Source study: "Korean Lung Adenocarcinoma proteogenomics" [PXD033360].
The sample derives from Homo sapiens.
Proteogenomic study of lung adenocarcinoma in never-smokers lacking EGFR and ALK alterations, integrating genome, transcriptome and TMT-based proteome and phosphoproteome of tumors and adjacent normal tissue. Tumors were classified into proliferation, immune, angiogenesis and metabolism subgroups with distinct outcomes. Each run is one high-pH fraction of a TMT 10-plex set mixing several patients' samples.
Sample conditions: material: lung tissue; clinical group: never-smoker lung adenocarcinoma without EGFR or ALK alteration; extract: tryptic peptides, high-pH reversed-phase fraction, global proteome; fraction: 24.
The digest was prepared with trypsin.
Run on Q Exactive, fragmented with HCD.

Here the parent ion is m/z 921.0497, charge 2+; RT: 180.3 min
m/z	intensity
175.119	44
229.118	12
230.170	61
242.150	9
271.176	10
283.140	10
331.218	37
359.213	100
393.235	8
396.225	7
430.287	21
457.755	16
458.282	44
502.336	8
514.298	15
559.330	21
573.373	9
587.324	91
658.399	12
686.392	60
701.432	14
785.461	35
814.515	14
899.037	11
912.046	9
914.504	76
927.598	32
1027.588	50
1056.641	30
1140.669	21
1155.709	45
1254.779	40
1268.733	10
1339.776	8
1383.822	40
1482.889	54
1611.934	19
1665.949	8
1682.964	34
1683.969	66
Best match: [+229.1629]-EVEVVEIIQATIIR (secure)
Modified residues: a TMT 6/10/11-plex tag on the N-terminus; Elemental formula: C80[13C]4H146N19[15N]O25; Precursor error: -1.3 ppm; Share of listed intensity explained: 84%; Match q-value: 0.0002; From protein: Major vault protein (MVP, Q14764); Position in protein: 156-169; Species: Homo sapiens; Measured neutral mass: 1840.085 Da; Order not shown by the fragments: T11-I13
Matched peaks:
y1 175.119
int(VE) 229.118
tag ion 230.170
int(IQ) 242.150
y2-NH3 271.176
a1 331.218
b1 359.213
a2 430.287
b2 458.282
y4 502.336
a3 559.330
y5 573.373
b3 587.324
a4 658.399
b4 686.392
y6 701.432
b5 785.461
y7 814.515
precursor-H2O++ 912.046
b6 914.504
y8 927.598
b7 1027.588
y9 1056.641
b8 1140.669
y10 1155.709
y11 1254.779
b9 1268.733
b10 1339.776
y12 1383.822
y13 1482.889